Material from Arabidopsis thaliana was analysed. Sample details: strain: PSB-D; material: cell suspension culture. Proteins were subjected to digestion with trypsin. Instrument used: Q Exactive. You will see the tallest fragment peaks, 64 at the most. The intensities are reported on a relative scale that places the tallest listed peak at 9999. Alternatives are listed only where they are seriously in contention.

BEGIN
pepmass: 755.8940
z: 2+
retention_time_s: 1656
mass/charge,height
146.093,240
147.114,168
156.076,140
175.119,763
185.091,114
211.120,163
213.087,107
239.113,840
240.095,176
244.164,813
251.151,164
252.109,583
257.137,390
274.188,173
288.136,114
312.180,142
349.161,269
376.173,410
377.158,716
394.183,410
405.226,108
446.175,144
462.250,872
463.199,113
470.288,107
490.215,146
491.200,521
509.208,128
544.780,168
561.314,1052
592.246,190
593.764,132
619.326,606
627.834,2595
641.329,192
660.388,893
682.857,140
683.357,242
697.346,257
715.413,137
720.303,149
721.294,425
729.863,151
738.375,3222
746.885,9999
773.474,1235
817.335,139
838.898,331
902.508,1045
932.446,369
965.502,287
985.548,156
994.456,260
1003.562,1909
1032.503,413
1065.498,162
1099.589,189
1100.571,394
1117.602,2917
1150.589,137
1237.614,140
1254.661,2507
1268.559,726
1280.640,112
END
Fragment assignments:
y1 +R	175.119
y2 +V	274.188
y3 +M	405.226
y4 +G	462.250
y5 +V	561.314
y6 +V	660.388
y7 +L	773.474
y8 +E	902.508
y9 +T	1003.562
y10 +N	1117.602
y11 +H	1254.661
y11++	627.834
b3 +QQH	394.183
y9-H2O	985.548
y10-H2O	1099.589
y10-NH3	1100.571
y11-NH3++	619.326
y12-H2O++	682.857
y12-NH3++	683.357
b2-H2O	239.113
b2-NH3	240.095
b3-H2O	376.173
b3-NH3	377.158
b4-H2O	490.215
b4-NH3	491.200
b5-NH3	592.246
b6-H2O	720.303
b6-NH3	721.294
b9-NH3	1032.503
b10-H2O++	544.780
p-H2O++	746.885
HN internal	252.109
VGM internal	288.136
Proposed peptide: QQHNTELVVGMVR, secure
Elemental formula: C63H107N21O20S
Calculated monoisotopic mass: 1509.7722 Da
Precursor error: +0.8 ppm
Bonds covered: 11 of 12
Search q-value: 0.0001
Source protein: (thale cress) hypothetical protein (At3g17300, A0A384L5T1)
Taxon: Arabidopsis thaliana
Residues whose order the peaks leave open: none